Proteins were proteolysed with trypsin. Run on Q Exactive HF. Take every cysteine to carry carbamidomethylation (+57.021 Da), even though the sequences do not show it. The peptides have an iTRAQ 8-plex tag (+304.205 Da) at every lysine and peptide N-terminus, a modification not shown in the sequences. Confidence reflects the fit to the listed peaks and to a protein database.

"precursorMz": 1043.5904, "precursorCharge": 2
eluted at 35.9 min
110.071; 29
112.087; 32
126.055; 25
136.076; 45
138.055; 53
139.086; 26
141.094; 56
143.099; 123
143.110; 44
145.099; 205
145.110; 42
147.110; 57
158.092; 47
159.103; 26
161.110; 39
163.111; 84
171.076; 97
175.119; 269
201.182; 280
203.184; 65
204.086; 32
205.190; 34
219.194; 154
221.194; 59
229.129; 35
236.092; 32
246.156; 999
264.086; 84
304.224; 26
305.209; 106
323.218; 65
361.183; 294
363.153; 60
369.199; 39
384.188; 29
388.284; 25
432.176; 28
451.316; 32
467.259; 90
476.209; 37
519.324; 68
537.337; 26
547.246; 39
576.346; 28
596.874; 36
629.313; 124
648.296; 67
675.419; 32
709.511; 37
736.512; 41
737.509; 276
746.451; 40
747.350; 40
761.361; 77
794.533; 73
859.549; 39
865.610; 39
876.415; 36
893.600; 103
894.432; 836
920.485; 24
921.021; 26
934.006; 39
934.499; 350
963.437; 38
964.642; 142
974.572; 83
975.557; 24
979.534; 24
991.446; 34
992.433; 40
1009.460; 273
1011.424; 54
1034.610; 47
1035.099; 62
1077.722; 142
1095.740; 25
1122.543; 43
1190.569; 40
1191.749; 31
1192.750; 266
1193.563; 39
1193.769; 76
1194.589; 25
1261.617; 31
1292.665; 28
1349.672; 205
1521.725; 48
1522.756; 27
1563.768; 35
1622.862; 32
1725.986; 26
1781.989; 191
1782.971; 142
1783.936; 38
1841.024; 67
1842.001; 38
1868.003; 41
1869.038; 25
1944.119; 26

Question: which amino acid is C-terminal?
Arginine, R.

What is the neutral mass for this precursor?
2085.166 Da, from (m/z − 1.00728) × 2.

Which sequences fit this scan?
KGVAIN[+0.9840]FVTADDAR
ID confidence: confident, 99%

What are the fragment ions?
112.087 (immonium R-17); 158.092 (y(1)-17); 175.119 (y(1)); 229.129 (y(2)-17); 246.156 (y(2)); 361.183 (y(3)); 476.209 (y(4)); 547.246 (y(5)); 648.296 (y(6)); 709.511 (a(1)); 737.509 (b(1)); 794.533 (b(2)); 865.610 (a(3)); 876.415 (y(8)-18); 893.600 (b(3)); 894.432 (y(8)); 921.021 (b(12)^2); 964.642 (b(4)); 991.446 (y(9)-18); 992.433 (y(9)-17); 1009.460 (y(9)); 1077.722 (b(5)); 1122.543 (y(10)); 1192.750 (b(6)); 1349.672 (y(13)); 1725.986 (b(11)); 1841.024 (b(12))

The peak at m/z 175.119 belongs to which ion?
m/z 175.119 is identified as y(1), representing the last residue (R), charge 1+.